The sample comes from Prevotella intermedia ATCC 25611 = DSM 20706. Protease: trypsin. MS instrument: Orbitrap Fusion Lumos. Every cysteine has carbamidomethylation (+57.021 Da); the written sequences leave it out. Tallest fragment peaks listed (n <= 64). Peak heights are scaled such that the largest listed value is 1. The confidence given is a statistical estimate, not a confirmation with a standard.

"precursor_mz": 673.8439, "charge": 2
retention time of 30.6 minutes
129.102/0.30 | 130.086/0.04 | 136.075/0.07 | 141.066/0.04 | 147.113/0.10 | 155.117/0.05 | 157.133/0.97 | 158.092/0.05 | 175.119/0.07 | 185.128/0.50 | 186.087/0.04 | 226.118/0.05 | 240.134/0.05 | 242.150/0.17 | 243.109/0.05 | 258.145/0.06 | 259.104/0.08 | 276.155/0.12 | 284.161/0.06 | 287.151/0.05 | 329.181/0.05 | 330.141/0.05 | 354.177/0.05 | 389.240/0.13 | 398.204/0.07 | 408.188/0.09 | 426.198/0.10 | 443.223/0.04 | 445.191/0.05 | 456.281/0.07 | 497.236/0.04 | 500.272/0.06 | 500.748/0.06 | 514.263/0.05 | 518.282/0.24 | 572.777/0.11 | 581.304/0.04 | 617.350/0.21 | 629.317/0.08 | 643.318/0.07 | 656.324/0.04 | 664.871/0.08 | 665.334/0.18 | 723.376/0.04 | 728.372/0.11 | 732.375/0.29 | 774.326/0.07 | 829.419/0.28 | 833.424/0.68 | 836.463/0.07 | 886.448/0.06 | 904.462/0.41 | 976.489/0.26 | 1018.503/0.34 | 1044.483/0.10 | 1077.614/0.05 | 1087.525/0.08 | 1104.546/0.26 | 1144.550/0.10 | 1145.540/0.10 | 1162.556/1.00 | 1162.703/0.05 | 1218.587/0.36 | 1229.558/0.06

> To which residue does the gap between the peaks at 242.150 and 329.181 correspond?
Measured gap 87.031 versus residue mass 87.032: a match to serine (S).

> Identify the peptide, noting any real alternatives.
1) ALGSNATDVEIEK (99%)

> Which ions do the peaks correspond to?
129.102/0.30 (y1-H2O) | 130.086/0.04 (y1-NH3) | 136.075/0.07 (unassigned) | 141.066/0.04 (unassigned) | 147.113/0.10 (y1) | 155.117/0.05 (unassigned) | 157.133/0.97 (a2) | 158.092/0.05 (internal NA-CO) | 175.119/0.07 (unassigned) | 185.128/0.50 (b2) | 186.087/0.04 (internal NA) | 226.118/0.05 (unassigned) | 240.134/0.05 (unassigned) | 242.150/0.17 (b3) | 243.109/0.05 (unassigned) | 258.145/0.06 (y2-H2O) | 259.104/0.08 (internal GSN) | 276.155/0.12 (y2) | 284.161/0.06 (unassigned) | 287.151/0.05 (unassigned) | 329.181/0.05 (b4) | 330.141/0.05 (internal GSNA) | 354.177/0.05 (unassigned) | 389.240/0.13 (y3) | 398.204/0.07 (unassigned) | 408.188/0.09 (unassigned) | 426.198/0.10 (b5-NH3) | 443.223/0.04 (b5) | 445.191/0.05 (internal TDVE) | 456.281/0.07 (unassigned) | 497.236/0.04 (b6-NH3) | 500.272/0.06 (y4-H2O) | 500.748/0.06 (y9-H2O++) | 514.263/0.05 (b6) | 518.282/0.24 (y4) | 572.777/0.11 (y11-H2O++) | 581.304/0.04 (unassigned) | 617.350/0.21 (y5) | 629.317/0.08 (y12-H2O++) | 643.318/0.07 (unassigned) | 656.324/0.04 (unassigned) | 664.871/0.08 (unassigned) | 665.334/0.18 (prec-NH3++) | 723.376/0.04 (unassigned) | 728.372/0.11 (unassigned) | 732.375/0.29 (y6) | 774.326/0.07 (unassigned) | 829.419/0.28 (unassigned) | 833.424/0.68 (y7) | 836.463/0.07 (unassigned) | 886.448/0.06 (y8-H2O) | 904.462/0.41 (y8) | 976.489/0.26 (unassigned) | 1018.503/0.34 (y9) | 1044.483/0.10 (unassigned) | 1077.614/0.05 (unassigned) | 1087.525/0.08 (y10-H2O) | 1104.546/0.26 (unassigned) | 1144.550/0.10 (y11-H2O) | 1145.540/0.10 (y11-NH3) | 1162.556/1.00 (y11) | 1162.703/0.05 (unassigned) | 1218.587/0.36 (unassigned) | 1229.558/0.06 (unassigned)
Likely also present: KNQFTFYSGVR (2+, m/z 673.84): y1 175.12, y5 581.30, y6 728.37, y7 829.42, y8 976.49, y9 1104.55, y10 1218.59